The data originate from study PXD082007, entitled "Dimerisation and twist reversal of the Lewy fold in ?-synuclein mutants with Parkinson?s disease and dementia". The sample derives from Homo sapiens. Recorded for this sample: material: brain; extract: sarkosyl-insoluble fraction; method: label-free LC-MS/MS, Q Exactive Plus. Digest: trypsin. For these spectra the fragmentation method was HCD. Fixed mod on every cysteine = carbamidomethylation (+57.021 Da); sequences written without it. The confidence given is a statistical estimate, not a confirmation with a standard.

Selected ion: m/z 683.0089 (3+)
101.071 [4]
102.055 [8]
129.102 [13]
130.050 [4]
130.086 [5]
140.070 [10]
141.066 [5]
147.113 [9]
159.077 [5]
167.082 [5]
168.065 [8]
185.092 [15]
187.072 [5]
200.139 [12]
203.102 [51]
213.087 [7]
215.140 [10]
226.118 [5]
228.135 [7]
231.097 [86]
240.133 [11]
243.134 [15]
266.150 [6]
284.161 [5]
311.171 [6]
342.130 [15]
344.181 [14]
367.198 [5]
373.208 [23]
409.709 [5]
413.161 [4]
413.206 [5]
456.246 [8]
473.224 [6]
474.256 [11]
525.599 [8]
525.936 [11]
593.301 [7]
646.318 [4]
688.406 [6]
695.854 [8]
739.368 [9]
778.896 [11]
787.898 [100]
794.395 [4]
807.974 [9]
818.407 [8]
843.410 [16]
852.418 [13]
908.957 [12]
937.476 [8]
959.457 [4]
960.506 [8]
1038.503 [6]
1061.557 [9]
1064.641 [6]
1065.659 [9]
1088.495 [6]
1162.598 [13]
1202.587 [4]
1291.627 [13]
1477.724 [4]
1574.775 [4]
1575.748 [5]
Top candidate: TEIEPSVETTTQEKTPEK
Match confidence: 99%
Molecular formula: C86H143N21O36 | Calculated mass: 2046.0005 Da | Precursor mass error: +2.2 ppm | Protein match: Reticulon-1 (RTN1, Q16799) | Peptide ends: one end was not made by the enzyme
Fragment matches: 101.071 (imm Q); 102.055 (imm E); 129.102 (y1-H2O+); 130.086 (y1-NH3+); 147.113 (y1+); 167.082 (int. PS-H2O); 185.092 (int. PS); 203.102 (a2+); 213.087 (b2-H2O+); 215.140 (int. EI-CO); 231.097 (b2+); 243.134 (int. EI); 266.150 (int. PSV-H2O); 284.161 (int. PSV); 344.181 (b3+); 373.208 (y3+); 456.246 (y4-H2O+); 473.224 (b4+); 474.256 (y4+); 646.318 (y11++); 695.854 (y12++); 739.368 (y13++); 778.896 (y14-H2O++); 787.898 (y14++); 843.410 (y15-H2O++); 852.418 (y15++); 908.957 (y16++); 960.506 (y8+); 1061.557 (y9+); 1162.598 (y10+); 1291.627 (y11+); 1477.724 (y13+); 1574.775 (y14+)